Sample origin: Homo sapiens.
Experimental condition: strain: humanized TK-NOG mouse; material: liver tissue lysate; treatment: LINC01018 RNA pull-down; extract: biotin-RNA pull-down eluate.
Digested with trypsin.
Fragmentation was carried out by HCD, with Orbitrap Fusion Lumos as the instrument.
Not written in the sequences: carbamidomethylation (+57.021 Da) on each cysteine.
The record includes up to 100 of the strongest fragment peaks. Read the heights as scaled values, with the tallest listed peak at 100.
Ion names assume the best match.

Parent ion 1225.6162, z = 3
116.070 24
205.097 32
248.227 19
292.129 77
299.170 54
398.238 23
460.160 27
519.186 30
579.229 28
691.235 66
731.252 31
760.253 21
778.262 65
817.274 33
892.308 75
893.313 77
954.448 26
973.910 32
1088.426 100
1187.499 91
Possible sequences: no peptide assigned
Precursor neutral mass: 3673.827 Da